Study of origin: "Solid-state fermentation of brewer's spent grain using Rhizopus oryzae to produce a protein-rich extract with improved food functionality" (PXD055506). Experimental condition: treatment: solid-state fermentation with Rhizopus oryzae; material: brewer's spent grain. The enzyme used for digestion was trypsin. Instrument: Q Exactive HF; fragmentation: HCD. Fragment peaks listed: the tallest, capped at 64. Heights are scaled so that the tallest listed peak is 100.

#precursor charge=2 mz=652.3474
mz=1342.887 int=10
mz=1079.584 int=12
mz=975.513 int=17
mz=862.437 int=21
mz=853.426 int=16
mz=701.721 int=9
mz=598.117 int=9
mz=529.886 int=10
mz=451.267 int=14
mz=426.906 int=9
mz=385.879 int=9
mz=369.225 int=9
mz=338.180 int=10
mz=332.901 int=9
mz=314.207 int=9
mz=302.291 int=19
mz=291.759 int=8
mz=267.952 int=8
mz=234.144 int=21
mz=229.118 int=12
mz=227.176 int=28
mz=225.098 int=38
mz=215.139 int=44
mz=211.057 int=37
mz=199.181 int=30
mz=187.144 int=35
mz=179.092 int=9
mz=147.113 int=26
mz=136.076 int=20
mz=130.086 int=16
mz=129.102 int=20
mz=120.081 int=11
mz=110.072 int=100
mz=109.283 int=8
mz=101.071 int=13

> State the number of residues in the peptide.
11 residues long.

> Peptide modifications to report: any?
No modification to report.

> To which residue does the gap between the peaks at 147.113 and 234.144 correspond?
A residue mass of 87.032, that of serine (S), matches the observed gap of 87.031.

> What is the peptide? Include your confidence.
* HSLIIYDDLSK (confidence 0.99)

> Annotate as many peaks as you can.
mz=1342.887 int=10 none
mz=1079.584 int=12 y9
mz=975.513 int=17 none
mz=862.437 int=21 none
mz=853.426 int=16 y7
mz=701.721 int=9 none
mz=598.117 int=9 none
mz=529.886 int=10 none
mz=451.267 int=14 b4
mz=426.906 int=9 none
mz=385.879 int=9 none
mz=369.225 int=9 none
mz=338.180 int=10 b3
mz=332.901 int=9 none
mz=314.207 int=9 int SLI
mz=302.291 int=19 none
mz=291.759 int=8 none
mz=267.952 int=8 none
mz=234.144 int=21 y2
mz=229.118 int=12 int DL
mz=227.176 int=28 int LI
mz=225.098 int=38 b2
mz=215.139 int=44 none
mz=211.057 int=37 none
mz=199.181 int=30 int LI-28
mz=187.144 int=35 none
mz=179.092 int=9 none
mz=147.113 int=26 y1
mz=136.076 int=20 imm(Y)
mz=130.086 int=16 y1-17
mz=129.102 int=20 y1-18
mz=120.081 int=11 none
mz=110.072 int=100 imm(H)
mz=109.283 int=8 none
mz=101.071 int=13 none